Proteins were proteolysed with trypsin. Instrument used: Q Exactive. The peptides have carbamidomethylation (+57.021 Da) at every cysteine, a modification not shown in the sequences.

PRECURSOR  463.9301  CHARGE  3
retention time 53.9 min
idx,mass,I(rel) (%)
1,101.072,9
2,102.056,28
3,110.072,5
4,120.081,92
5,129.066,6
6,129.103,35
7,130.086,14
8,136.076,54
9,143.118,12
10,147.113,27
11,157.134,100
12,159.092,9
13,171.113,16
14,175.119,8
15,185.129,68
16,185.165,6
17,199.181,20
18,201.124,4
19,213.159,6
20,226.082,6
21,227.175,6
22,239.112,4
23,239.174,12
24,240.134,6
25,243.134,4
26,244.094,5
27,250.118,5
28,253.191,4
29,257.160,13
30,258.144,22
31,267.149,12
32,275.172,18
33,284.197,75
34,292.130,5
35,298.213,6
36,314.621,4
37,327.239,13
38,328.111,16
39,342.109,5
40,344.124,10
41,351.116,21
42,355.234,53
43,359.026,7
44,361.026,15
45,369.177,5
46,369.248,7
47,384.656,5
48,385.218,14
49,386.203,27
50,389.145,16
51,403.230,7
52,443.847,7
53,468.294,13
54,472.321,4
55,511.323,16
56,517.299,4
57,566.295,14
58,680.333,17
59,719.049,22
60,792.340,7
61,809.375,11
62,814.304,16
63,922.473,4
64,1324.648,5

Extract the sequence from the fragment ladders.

For precursor m/z 463.9301 and charge 3+: neutral mass 1388.768 Da.

y fragments, read from the C-terminus, starting with one water and one proton (19.018):
y1 147.113: +128.095 = K
y2 275.172: +128.059 = Q
y3 403.230: +128.058 = Q
y4 566.295: +163.065 = Y
y5 680.333: +114.038 = N
y6 809.375: +129.042 = E
Spacing between the final y ion and MH+: 580.40 = an unresolved gap

Here is the b series, read from the N-terminus and starting from a proton (1.007):
b2 185.129: +184.122 = tentatively A + L/I, order unknown
b3 284.197: +99.068 = V
b4 355.234: +71.037 = A

Across the two ladders, b 355.234 to the complement of y 809.375: 226.17 = a gap consistent with L/I + L/I

So far the sequence reads [184.122 Da]VA[226.17 Da]ENYQQK, with masses in place of the unread parts.

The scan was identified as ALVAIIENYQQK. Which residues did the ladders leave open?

184.122: AL, 184.121 by calculation
226.17: II, 226.168 by calculation
Whole peptide: calculated 1388.766 Da, measured 1388.768.

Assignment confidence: very high
Peak labels: 101.07 = imm(Q); 102.06 = imm(E); 129.10 = y1-18; 130.09 = y1-17; 136.08 = imm(Y); 143.12 = internal-VA-28; 147.11 = y1; 157.13 = a2; 171.11 = internal-VA; 185.13 = b2; 185.17 = internal-LV-28; 199.18 = internal-II-28; 213.16 = internal-LV; 226.08 = internal-EN-18; 227.18 = internal-II; 243.13 = internal-IE; 244.09 = internal-EN; 257.16 = y2-18; 258.14 = y2-17; 275.17 = y2; 284.20 = b3; 292.13 = internal-YQ; 298.21 = internal-AII; 327.24 = a4; 355.23 = b4; 385.22 = y3-18; 386.20 = y3-17; 403.23 = y3; 566.30 = y4; 680.33 = y5; 809.38 = y6